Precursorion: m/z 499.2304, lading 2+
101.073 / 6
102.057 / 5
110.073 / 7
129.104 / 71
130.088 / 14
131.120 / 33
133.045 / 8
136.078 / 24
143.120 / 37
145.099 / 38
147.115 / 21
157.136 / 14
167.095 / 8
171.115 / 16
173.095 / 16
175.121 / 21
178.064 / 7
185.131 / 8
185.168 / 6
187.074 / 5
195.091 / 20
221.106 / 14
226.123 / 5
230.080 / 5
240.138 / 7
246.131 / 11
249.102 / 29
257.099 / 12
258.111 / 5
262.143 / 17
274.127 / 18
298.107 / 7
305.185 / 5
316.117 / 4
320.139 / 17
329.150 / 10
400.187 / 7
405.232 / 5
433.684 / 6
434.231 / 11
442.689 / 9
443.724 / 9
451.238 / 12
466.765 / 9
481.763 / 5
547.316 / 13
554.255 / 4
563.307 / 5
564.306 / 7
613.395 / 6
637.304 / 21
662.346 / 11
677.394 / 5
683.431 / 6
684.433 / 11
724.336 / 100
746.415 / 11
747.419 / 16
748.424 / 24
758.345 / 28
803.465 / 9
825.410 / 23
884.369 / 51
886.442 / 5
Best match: IC(cam)SGEFER
Match probability: 99%
Also possible: none
Modified residues: carbamidomethylation on C2; Formula: C41H64N12O15S; Matched intensity: 27%; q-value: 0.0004; Organism: Carnobacterium maltaromaticum; Observed mass: 996.446 Da; Residues whose order the peaks leave open: G4-E5, F6-E7
Interpreted peaks: 102.057 [imm(E)] | 133.045 [imm(C(cam))] | 175.121 [y1] | 246.131 [a2] | 274.127 [b2] | 433.684 [y7-H2O++] | 442.689 [y7++] | 451.238 [y3] | 637.304 [y5] | 724.336 [y6] | 884.369 [y7]
Likely interfering peptide: TAYDIGTEK [z=2] - 147.115 [y1] | 173.095 [b2] | 434.231 [y4] | 547.316 [y5] | 662.346 [y6] | 825.410 [y7]

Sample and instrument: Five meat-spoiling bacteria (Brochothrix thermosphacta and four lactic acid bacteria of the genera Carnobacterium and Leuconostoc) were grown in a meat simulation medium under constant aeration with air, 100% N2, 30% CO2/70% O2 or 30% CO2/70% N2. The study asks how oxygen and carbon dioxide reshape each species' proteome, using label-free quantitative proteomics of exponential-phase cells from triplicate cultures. The sample: material: bacterial cells; medium: meat simulation medium; time: exponential growth phase. The protease used was trypsin. Note that the data were acquired on Q Exactive HF-X with HCD fragmentation.